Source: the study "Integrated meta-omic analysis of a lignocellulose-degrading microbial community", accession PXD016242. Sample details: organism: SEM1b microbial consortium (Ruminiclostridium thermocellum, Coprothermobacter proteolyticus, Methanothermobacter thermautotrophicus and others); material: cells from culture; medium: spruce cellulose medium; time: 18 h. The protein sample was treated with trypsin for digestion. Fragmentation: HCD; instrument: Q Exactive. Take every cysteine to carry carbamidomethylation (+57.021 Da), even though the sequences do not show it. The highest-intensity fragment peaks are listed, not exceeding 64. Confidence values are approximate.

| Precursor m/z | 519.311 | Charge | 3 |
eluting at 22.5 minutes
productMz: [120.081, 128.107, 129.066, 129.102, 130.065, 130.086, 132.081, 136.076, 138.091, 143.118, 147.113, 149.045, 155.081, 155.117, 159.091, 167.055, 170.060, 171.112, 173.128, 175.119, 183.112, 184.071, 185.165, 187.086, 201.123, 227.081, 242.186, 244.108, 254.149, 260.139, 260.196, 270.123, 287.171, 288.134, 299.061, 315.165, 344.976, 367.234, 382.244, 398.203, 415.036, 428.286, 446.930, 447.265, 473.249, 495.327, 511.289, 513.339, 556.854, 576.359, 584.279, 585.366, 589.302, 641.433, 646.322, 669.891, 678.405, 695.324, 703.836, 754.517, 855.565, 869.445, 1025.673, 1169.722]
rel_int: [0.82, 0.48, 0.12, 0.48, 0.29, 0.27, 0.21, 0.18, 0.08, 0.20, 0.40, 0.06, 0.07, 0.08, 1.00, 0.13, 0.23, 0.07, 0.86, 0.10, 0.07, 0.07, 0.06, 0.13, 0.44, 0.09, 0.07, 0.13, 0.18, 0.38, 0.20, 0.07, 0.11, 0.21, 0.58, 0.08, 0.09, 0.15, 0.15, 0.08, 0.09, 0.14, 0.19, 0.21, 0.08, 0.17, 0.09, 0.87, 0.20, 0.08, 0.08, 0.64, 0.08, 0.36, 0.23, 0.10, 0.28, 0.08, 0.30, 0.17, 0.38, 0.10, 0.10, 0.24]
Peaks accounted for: 147.113 y1 +K; 260.196 y2 +I; 513.339 y5 +PGV; 641.433 y6 +K; 754.517 y7 +I; 855.565 y8 +T; 428.286 y8++; 1025.673 y10 +GL; 556.854 y11++ +S; 1169.722 y12 +G; 585.366 y12++; 678.405 y13++ +W; 201.123 b2 +VT; 129.102 y1-H2O; 130.086 y1-NH3; 242.186 y2-H2O; 576.359 y12-H2O++; 669.891 y13-NH3++; 183.112 b2-H2O; 173.128 a2; 143.118 int(GL-CO); 155.081 int(PG); 171.112 int(GL); 244.108 int(WG); 254.149 int(PGV); 260.139 int(TW-CO); 270.123 int(TW-H2O); 288.134 int(TW); 315.165 int(GSGL); 367.234 int(PGVI); 382.244 int(KPGV); 159.091 imm(W)
Match: VTWGSGLTIKPGVIK
Match confidence: 0.99
PTMs: none
Intensity explained: 61%
Backbone bonds with an ion: 10 of 14
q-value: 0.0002
Source protein: UDP-N-acetylglucosamine 1-carboxyvinyltransferase (murA, B5Y8H0)
Position in protein: 64-78
Precursor neutral mass: 1554.911 Da
Order taken from the database: V1-T2, G6-L7, P11-V13